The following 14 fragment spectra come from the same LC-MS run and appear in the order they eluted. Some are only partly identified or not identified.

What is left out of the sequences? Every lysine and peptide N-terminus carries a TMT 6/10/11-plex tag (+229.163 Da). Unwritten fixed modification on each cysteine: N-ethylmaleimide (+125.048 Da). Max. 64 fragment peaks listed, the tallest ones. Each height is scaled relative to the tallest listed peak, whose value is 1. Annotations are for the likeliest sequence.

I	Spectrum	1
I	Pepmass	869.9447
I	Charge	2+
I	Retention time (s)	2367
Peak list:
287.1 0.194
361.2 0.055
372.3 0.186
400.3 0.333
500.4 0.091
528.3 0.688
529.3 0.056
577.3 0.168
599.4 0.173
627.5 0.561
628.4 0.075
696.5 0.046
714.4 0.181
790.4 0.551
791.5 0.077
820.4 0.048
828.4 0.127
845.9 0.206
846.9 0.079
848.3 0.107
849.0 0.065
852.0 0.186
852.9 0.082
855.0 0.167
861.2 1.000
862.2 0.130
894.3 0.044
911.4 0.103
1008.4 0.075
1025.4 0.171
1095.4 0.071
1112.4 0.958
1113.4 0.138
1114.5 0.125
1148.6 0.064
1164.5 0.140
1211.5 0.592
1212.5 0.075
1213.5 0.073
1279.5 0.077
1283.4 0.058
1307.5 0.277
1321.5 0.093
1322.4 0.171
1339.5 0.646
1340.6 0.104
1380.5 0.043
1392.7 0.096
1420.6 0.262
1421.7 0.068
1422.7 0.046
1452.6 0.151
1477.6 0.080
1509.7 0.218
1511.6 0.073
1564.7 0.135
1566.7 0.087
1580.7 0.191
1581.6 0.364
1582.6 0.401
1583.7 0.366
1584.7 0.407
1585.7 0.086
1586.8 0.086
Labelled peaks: 287.1 (b1) | 372.3 (a2) | 400.3 (b2) | 500.4 (a3) | 528.3 (b3) | 529.3 (b3+i) | 599.4 (a4) | 627.5 (b4) | 628.4 (b4+i) | 696.5 (b5-H2O) | 714.4 (b5) | 828.4 (b6) | 861.2 (p-H2O(2+)) | 894.3 (y8-NH3) | 911.4 (y8) | 1008.4 (y9-NH3) | 1025.4 (y9) | 1095.4 (y10-NH3) | 1112.4 (y10) | 1113.4 (y10+i) | 1211.5 (y11) | 1212.5 (y11+i) | 1279.5 (a10) | 1307.5 (b10) | 1321.5 (y12-H2O) | 1322.4 (y12-NH3) | 1339.5 (y12) | 1340.6 (y12+i) | 1392.7 (a11) | 1420.6 (b11) | 1421.7 (b11+i) | 1452.6 (y13) | 1477.6 (b12) | 1564.7 (b13)
Interpretation: GIQVSNN[-17.0265]GPCLGSR - 0.70

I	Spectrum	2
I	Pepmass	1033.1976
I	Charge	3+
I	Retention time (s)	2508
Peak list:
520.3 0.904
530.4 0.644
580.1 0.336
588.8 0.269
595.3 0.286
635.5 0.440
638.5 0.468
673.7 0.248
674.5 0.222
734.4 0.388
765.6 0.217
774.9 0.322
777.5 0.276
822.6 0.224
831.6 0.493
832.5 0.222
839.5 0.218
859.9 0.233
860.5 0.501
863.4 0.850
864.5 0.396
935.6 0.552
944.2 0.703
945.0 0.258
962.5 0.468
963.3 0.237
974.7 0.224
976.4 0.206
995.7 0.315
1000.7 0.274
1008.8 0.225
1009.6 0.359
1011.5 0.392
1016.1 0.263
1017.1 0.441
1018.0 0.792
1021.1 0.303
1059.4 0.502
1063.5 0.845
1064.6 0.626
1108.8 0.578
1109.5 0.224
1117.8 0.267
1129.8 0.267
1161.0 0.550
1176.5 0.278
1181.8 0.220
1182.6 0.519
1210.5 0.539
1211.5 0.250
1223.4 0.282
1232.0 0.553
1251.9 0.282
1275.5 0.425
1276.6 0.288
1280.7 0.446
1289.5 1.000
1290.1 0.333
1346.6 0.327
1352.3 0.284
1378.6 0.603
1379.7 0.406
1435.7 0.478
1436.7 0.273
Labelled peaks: 520.3 (y3) | 588.8 (b8(2+)) | 595.3 (b3) | 635.5 (y4) | 638.5 (b9(2+)) | 673.7 (b10(2+)) | 734.4 (y5) | 765.6 (b12-H2O(2+)) | 831.6 (b13(2+)) | 839.5 (b5) | 859.9 (b14(2+) or b22(3+)) | 863.4 (y6) | 864.5 (y6+i) | 944.2 (b16(2+)) | 962.5 (y7) | 976.4 (b6) | 1063.5 (y8) | 1064.6 (y8+i) | 1117.8 (b19(2+)) | 1129.8 (y20(2+)) | 1176.5 (b8) | 1181.8 (b20(2+)) | 1210.5 (y9) | 1211.5 (y9+i) | 1232.0 (b21(2+)) | 1251.9 (y22(2+)) | 1275.5 (b9) | 1276.6 (b9+i) | 1289.5 (b22(2+)) | 1346.6 (b10) | 1352.3 (b24-H2O(2+)) | 1378.6 (y11) | 1379.7 (y11+i) | 1435.7 (y12) | 1436.7 (y12+i)
Interpretation: LHDEDHTVVASNNGPAFTVEVDGSK at M+1 - 0.35; or LHDEDHTVVASNN[+0.9840]GPAFTVEVDGSK - 0.35; or LHDEDHTVVASN[+0.9840]NGPAFTVEVDGSK - 0.15

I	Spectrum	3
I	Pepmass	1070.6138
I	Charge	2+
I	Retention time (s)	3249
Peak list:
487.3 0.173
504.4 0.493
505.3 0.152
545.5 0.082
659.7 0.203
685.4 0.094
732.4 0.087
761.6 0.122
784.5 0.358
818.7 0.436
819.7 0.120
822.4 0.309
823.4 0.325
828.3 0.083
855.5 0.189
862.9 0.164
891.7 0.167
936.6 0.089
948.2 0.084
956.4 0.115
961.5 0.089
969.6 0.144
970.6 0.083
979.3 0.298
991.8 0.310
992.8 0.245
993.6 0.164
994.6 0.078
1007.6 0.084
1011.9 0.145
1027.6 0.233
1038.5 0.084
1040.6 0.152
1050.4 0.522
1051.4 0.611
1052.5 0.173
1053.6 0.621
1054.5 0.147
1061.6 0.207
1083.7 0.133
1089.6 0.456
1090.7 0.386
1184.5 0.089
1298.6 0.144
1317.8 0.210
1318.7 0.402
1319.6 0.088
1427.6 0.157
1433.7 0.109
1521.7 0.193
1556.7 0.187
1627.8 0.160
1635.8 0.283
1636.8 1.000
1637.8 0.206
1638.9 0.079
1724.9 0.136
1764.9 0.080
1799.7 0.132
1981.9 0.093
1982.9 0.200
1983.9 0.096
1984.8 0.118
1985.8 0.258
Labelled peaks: 487.3 (y2-NH3) | 504.4 (y2) | 505.3 (y2+i) | 545.5 (y5(2+)) | 659.7 (y7(2+)) | 732.4 (y4) | 823.4 (b4) | 862.9 (y10(2+)) | 1051.4 (b6) | 1052.5 (b6+i) | 1061.6 (p-H2O(2+)) | 1089.6 (y5) | 1090.7 (y5+i) | 1317.8 (y7) | 1521.7 (b8) | 1636.8 (b9) | 1637.8 (b9+i) | 1724.9 (y10) | 1764.9 (b10)
Interpretation: WYQ[+0.9840]DLDKIDQK - 0.75; or WYQDLDKIDQK at M+1 - 0.15

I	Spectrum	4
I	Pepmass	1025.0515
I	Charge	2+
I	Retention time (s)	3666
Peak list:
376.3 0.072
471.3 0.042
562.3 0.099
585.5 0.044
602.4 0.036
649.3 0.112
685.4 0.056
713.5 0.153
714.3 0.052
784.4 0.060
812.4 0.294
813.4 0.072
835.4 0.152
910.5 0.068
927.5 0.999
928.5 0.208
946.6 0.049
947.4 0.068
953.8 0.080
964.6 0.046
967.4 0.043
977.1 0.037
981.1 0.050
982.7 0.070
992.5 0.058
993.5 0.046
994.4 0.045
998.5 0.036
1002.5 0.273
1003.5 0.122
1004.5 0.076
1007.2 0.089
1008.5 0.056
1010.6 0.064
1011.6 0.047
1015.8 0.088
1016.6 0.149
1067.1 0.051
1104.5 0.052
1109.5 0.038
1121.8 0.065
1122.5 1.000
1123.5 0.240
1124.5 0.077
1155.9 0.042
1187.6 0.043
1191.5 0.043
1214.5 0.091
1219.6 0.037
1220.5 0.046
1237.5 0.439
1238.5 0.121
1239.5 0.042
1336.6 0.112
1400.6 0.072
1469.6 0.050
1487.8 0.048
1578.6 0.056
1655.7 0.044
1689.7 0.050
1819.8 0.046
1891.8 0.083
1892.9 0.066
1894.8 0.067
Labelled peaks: 376.3 (y1) | 471.3 (b2) | 562.3 (y2) | 649.3 (y3) | 685.4 (a4) | 713.5 (b4) | 714.3 (b4+i) | 784.4 (a5) | 812.4 (b5) | 813.4 (b5+i) | 835.4 (y4) | 910.5 (b6-NH3) | 927.5 (b6) | 928.5 (b6+i) | 946.6 (y5-H2O) | 947.4 (y5-NH3) | 964.6 (y5) | 967.4 (b7-NH3) | 1015.8 (p-H2O(2+)) | 1104.5 (y7-H2O) | 1122.5 (y7) | 1123.5 (y7+i) | 1214.5 (b9) | 1219.6 (y8-H2O) | 1220.5 (y8-NH3) | 1237.5 (y8) | 1238.5 (y8+i) | 1336.6 (y9) | 1400.6 (b10) | 1487.8 (b11) | 1578.6 (y11) | 1655.7 (b12-H2O) | 1689.7 (y12-NH3)
Interpretation: LQNQVN[+0.9840]GTEWSWK - 0.99
Residues the ladder does not order: L1-Q2, N3-Q4, G7-T8

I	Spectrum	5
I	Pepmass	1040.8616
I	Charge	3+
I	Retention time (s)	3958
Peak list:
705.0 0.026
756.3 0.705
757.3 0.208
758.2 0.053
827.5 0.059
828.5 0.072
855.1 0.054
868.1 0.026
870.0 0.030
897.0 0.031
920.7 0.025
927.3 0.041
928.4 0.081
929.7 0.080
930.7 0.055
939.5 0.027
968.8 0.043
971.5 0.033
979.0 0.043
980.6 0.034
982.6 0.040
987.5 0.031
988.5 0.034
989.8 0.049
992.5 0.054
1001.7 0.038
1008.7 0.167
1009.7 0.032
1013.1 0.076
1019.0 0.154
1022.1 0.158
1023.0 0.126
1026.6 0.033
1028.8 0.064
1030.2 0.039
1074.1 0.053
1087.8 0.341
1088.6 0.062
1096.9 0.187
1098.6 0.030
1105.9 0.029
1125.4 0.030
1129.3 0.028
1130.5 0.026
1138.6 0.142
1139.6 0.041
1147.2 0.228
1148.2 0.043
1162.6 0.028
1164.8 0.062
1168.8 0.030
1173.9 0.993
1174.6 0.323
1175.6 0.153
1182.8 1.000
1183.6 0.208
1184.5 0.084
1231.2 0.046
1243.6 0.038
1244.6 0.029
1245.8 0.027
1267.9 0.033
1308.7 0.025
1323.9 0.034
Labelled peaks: 756.3 (y7) | 757.3 (y7+i) | 928.4 (y9) | 1087.8 (b18-H2O(2+)) | 1096.9 (b18(2+)) | 1147.2 (b19(2+)) | 1182.8 (b20(2+)) | 1243.6 (y12) | 1244.6 (y12+i)
Interpretation: PAHMLQEISSSYTTTTTITAPPSGNER at M+1 - 0.80

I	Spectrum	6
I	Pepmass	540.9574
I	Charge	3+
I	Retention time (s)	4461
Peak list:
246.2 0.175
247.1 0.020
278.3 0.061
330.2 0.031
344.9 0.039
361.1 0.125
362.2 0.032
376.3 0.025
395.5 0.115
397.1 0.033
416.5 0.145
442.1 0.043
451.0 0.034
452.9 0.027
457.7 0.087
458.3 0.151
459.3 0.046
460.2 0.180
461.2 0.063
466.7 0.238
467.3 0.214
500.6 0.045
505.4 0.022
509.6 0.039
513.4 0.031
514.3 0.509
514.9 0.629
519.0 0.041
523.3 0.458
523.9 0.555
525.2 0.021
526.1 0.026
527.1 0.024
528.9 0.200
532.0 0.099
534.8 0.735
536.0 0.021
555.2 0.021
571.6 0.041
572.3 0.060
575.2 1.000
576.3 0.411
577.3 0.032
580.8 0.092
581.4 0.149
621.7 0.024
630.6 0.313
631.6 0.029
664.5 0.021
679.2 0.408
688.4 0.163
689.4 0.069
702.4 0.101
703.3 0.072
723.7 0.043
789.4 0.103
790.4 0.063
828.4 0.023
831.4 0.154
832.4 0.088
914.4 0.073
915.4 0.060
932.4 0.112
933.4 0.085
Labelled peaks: 246.2 (y2) | 344.9 (y6(2+)) | 361.1 (y3) | 362.2 (y3+i) | 395.5 (y7(2+)) | 457.7 (b6-H2O(2+)) | 458.3 (b2) | 459.3 (b2+i) | 460.2 (y4) | 461.2 (y4+i) | 466.7 (b6(2+)) | 514.3 (b7-H2O(2+)) | 523.3 (b7(2+)) | 534.8 (p-H2O(3+)) | 555.2 (b3) | 575.2 (y5) | 576.3 (y5+i) | 580.8 (b8(2+)) | 630.6 (b9(2+)) | 688.4 (y6) | 689.4 (y6+i) | 702.4 (b4) | 789.4 (y7) | 790.4 (y7+i) | 831.4 (b5) | 832.4 (b5+i) | 932.4 (b6) | 933.4 (b6+i)
Interpretation: DLPFETLDVDAR at M+1 - 0.99
Residues the ladder does not order: D1-L2, A11-R12

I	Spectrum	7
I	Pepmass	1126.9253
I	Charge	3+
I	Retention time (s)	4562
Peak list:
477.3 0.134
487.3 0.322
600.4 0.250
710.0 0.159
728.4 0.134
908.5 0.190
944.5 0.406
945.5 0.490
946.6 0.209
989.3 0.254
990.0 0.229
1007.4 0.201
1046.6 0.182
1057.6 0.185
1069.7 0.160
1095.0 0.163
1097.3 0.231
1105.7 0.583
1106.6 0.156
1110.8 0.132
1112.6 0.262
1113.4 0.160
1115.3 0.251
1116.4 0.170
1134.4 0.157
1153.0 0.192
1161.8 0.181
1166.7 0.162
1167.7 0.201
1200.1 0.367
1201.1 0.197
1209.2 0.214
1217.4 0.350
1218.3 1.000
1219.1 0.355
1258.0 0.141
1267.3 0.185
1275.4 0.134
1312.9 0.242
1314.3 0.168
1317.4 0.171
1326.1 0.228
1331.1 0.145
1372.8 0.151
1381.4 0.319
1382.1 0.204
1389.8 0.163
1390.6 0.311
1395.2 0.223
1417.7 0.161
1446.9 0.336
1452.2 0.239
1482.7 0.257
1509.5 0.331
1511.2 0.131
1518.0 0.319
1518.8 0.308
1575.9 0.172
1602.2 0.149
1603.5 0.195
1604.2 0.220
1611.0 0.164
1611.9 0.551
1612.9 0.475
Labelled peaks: 477.3 (y2) | 487.3 (b3) | 600.4 (b4) | 728.4 (b5) | 944.5 (b7) | 945.5 (y6 or y14(2+)) | 989.3 (y15(2+)) | 1046.6 (y7) | 1057.6 (b8) | 1097.3 (y17(2+)) | 1166.7 (b19(2+)) | 1167.7 (b9-H2O) | 1217.4 (b20(2+)) | 1275.4 (y20(2+)) | 1326.1 (y21(2+)) | 1331.1 (b22(2+)) | 1389.8 (y22(2+)) | 1575.9 (b13)
Interpretation: DAAIQTDLQSESSQEEVRDTINQLTK at M+1 - 0.60; or DAAIQTDLQSESSQ[+0.9840]EEVRDTINQLTK - 0.20; or DAAIQTDLQ[+0.9840]SESSQEEVRDTINQLTK - 0.10

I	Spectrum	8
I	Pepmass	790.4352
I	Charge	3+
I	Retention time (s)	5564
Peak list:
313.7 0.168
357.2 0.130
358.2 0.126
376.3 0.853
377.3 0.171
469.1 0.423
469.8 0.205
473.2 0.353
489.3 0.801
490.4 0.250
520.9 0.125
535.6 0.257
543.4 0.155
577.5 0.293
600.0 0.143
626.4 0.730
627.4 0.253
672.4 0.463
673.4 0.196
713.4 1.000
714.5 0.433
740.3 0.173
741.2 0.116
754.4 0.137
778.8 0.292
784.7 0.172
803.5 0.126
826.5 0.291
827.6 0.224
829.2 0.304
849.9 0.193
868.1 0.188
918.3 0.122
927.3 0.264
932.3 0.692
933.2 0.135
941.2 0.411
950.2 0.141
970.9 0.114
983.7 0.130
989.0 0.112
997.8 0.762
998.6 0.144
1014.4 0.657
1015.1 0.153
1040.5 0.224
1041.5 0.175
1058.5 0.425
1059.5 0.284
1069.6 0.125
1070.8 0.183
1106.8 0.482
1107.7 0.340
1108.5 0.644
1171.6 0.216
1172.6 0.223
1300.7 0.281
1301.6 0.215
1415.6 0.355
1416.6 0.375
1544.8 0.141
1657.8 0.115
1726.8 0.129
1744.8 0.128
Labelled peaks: 313.7 (y3(2+)) | 357.2 (y4(2+)) | 376.3 (y1) | 377.3 (y1+i) | 489.3 (y2) | 490.4 (y2+i) | 520.9 (b8-H2O(2+)) | 543.4 (b3) | 577.5 (b9-H2O(2+)) | 600.0 (y8(2+)) | 626.4 (y3) | 627.4 (y3+i) | 672.4 (b4) | 673.4 (b4+i) | 713.4 (y4) | 714.5 (y4+i) | 784.7 (p-H2O(3+)) | 803.5 (b5) | 826.5 (y5) | 829.2 (b13(2+)) | 941.2 (b15(2+)) | 970.9 (y15(2+)) | 989.0 (b16-NH3(2+) or b16-H2O(2+)) | 997.8 (b16(2+)) | 1014.4 (y16(2+)) | 1040.5 (b8-H2O) | 1041.5 (b8-H2O+i) | 1058.5 (b8) | 1059.5 (b8+i) | 1069.6 (y7) | 1171.6 (b9) | 1300.7 (b10) | 1301.6 (b10+i) | 1415.6 (b11) | 1416.6 (b11+i) | 1726.8 (b14-NH3)
Interpretation: ISIEMN[-17.0265]GTLEDQLSHLK - 0.70

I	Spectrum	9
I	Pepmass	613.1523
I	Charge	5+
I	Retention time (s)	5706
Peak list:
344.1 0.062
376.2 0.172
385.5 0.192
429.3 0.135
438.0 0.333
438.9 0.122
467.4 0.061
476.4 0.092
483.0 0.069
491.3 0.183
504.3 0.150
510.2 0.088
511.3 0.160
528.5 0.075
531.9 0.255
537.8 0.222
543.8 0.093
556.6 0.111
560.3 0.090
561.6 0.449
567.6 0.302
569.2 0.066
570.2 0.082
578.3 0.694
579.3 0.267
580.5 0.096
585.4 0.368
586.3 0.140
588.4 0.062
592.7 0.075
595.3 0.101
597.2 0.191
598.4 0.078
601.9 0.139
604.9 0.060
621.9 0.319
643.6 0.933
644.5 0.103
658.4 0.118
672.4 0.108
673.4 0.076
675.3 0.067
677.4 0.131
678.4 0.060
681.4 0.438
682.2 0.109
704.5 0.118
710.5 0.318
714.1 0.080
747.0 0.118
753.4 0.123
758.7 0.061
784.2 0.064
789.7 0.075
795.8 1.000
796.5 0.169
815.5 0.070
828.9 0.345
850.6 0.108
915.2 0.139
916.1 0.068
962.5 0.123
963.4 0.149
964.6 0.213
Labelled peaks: 376.2 (y1) | 467.4 (y6(2+)) | 491.3 (y2) | 560.3 (y3-H2O) | 578.3 (y3) | 579.3 (y3+i) | 595.3 (b3) | 643.6 (b13(3+)) | 677.4 (y4) | 678.4 (y4+i) | 681.4 (y10(2+) or b14(3+)) | 710.5 (b4) | 714.1 (b8(2+)) | 795.8 (b17(3+)) | 850.6 (b11(2+)) | 915.2 (b12(2+)) | 964.6 (b13(2+))
Interpretation: HIDDKVFLTTAEVISQQVSDK at M+1 - 0.98
Residues the ladder does not order: H1-D3, K5-L8, T9-A11, I14-S15

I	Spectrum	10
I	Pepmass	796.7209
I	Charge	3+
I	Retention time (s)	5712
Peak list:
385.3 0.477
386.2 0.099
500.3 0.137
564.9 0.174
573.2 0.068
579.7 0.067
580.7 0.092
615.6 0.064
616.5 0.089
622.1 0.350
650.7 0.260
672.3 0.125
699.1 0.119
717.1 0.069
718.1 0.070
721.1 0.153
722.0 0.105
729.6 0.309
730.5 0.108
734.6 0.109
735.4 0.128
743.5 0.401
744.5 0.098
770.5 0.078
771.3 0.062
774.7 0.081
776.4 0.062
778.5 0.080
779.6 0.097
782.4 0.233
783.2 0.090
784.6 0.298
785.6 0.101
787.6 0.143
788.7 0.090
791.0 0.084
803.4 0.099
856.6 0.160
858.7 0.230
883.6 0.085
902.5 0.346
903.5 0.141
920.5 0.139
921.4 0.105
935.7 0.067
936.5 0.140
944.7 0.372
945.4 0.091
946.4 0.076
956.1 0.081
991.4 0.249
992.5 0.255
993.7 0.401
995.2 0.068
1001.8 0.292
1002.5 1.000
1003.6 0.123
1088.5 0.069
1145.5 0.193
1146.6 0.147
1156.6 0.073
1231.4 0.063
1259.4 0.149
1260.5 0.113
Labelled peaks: 385.3 (y3) | 386.2 (y3+i) | 500.3 (y4) | 573.2 (y10(2+)) | 622.1 (b8(2+)) | 650.7 (b9(2+)) | 672.3 (y6) | 699.1 (y12(2+)) | 734.6 (y13(2+) or b10-H2O(2+)) | 743.5 (b10(2+)) | 803.4 (y7) | 856.6 (y15(2+)) | 858.7 (b12(2+)) | 902.5 (y8) | 903.5 (y8+i) | 920.5 (b5) | 921.4 (b5+i) | 944.7 (b14(2+)) | 991.4 (b6) | 1001.8 (b15(2+)) | 1088.5 (y9) | 1145.5 (y10) | 1146.6 (y10+i) | 1259.4 (y11) | 1260.5 (y11+i)
Interpretation: ACFLMAHNGWVMGDDPLR at M+1 - 0.90; or ACFLMAHN[+0.9840]GWVMGDDPLR - 0.05
Residues the ladder does not order: A1-F3, L4-M5, G13-D14, P16-R18

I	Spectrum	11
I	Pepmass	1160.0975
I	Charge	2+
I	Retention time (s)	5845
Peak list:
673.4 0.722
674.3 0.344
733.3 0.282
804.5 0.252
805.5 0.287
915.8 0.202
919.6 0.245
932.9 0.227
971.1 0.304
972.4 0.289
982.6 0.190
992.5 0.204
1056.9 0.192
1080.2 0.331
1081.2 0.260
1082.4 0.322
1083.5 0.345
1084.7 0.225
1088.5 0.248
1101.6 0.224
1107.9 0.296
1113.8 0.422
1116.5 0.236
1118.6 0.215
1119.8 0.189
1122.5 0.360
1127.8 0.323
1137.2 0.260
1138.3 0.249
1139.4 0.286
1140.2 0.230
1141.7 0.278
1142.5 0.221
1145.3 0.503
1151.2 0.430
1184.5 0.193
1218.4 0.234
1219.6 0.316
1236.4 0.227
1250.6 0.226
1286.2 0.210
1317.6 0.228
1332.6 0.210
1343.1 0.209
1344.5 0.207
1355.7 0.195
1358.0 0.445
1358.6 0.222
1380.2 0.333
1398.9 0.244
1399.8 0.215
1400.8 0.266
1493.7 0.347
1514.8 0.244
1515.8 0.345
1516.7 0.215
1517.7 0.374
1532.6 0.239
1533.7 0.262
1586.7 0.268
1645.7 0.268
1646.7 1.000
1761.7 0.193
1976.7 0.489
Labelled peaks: 673.4 (b5) | 674.3 (b5+i) | 733.3 (y7) | 972.4 (y9-H2O) | 1083.5 (b9-H2O) | 1101.6 (b9) | 1151.2 (p-H2O(2+)) | 1218.4 (y10) | 1533.7 (y13) | 1586.7 (b12) | 1645.7 (a13) | 1646.7 (y14) | 1761.7 (y15) | 1976.7 (y18)
Interpretation: ISGADIN[+0.9840]SICQESGMLAVR - 0.40; or ISGADINSICQ[+0.9840]ESGMLAVR - 0.05

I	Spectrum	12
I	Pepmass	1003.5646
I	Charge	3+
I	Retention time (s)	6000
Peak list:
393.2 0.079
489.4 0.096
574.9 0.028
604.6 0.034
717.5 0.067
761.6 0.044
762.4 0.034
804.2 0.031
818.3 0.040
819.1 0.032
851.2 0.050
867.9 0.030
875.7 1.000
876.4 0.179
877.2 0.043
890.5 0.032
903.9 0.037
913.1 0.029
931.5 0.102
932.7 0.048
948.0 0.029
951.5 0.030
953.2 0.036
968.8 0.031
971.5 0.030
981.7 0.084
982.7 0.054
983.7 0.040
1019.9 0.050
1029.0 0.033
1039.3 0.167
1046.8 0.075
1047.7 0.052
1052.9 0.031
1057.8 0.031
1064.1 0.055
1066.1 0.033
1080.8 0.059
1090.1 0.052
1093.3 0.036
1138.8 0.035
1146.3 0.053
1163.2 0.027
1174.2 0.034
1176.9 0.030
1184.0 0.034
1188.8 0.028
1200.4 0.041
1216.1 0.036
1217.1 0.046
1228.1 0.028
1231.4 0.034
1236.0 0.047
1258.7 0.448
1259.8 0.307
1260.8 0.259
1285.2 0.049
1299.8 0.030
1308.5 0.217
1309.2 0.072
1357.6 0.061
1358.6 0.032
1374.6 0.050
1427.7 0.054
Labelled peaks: 393.2 (b1) | 489.4 (y2) | 717.5 (y4) | 761.6 (b10(2+)) | 875.7 (b12(2+)) | 931.5 (y6) | 981.7 (b14(2+)) | 1039.3 (b15(2+)) | 1138.8 (y16(2+)) | 1231.4 (y18(2+)) | 1258.7 (y9) | 1308.5 (y20(2+))
Interpretation: YPGGQSKPFTIDPDDTILDLK at M+1 - 0.98
Residues the ladder does not order: P2-G3, G4-Q5, S6-T10, I11-D12, P13-D14, T16-I17, L18-D19, L20-K21

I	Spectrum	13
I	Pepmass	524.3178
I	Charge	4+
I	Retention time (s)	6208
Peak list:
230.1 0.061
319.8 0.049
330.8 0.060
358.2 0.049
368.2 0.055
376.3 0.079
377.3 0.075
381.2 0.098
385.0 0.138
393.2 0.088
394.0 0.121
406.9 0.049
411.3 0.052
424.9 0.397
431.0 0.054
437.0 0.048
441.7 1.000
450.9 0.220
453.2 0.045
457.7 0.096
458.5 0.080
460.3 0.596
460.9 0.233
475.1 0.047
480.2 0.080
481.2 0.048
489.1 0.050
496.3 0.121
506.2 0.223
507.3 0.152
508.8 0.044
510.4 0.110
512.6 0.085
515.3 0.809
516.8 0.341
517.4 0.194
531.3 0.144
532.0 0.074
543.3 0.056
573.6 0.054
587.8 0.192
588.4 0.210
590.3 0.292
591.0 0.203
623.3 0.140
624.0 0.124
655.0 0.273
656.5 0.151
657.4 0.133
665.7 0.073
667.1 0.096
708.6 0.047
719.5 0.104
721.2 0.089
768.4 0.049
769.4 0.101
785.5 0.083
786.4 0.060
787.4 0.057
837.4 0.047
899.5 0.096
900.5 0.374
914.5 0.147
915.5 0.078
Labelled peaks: 330.8 (y3(2+)) | 358.2 (y1-H2O) | 376.3 (y1) | 381.2 (y4(2+)) | 424.9 (y5(2+)) | 460.3 (y6(2+)) | 480.2 (y10(3+)) | 515.3 (a3) | 516.8 (y7(2+)) | 531.3 (b7(2+)) | 543.3 (b3) | 587.8 (b8(2+)) | 590.3 (y8(2+)) | 623.3 (b9(2+)) | 655.0 (y9(2+)) | 656.5 (b4) | 667.1 (b10(2+)) | 719.5 (y10(2+)) | 785.5 (b5) | 914.5 (b6) | 915.5 (b6+i)
Interpretation: LVTLEEFLASTQRK at M+1 - 0.99
Residues the ladder does not order: L1-T3, Q12-R13

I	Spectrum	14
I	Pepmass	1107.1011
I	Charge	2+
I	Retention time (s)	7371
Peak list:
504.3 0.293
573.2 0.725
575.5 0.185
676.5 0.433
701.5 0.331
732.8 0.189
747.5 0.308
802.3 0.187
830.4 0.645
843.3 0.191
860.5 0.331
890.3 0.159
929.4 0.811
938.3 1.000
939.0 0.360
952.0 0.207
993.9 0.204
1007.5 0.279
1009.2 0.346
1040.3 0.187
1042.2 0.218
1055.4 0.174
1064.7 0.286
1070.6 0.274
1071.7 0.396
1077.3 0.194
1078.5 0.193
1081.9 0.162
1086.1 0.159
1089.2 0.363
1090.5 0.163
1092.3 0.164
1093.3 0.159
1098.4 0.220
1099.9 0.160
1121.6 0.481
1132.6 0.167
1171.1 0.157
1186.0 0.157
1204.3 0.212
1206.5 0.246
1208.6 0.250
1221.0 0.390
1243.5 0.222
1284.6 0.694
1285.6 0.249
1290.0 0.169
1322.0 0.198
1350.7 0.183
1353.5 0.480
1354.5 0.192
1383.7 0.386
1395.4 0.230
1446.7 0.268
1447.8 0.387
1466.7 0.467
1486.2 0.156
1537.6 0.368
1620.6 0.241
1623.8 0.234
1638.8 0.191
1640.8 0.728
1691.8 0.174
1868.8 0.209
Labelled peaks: 504.3 (y3) | 573.2 (b3) | 575.5 (y4) | 676.5 (y5) | 701.5 (b4) | 747.5 (y6) | 802.3 (a5) | 830.4 (b5) | 860.5 (y7) | 929.4 (b6) | 1007.5 (y8) | 1121.6 (y9) | 1206.5 (b8) | 1284.6 (y10) | 1285.6 (y10+i) | 1353.5 (b9) | 1354.5 (b9+i) | 1383.7 (y11) | 1466.7 (b10) | 1537.6 (b11) | 1623.8 (y13-NH3) | 1638.8 (b12) | 1640.8 (y13) | 1691.8 (b13-H2O) | 1868.8 (y15)
Interpretation: DIN[+0.9840]QEVYNFLATAGAK - 0.95
Residues the ladder does not order: I2-N3, G14-K16

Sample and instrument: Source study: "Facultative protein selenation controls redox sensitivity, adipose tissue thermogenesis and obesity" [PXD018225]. Sample species: Mus musculus. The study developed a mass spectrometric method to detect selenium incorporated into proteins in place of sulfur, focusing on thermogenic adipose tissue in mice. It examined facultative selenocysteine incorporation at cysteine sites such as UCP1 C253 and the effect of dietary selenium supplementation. Proteolytic enzyme: trypsin. Instrument: LTQ Orbitrap Velos (fragmentation by CID). Low-resolution MS/MS; allow 0.5 m/z on fragment masses.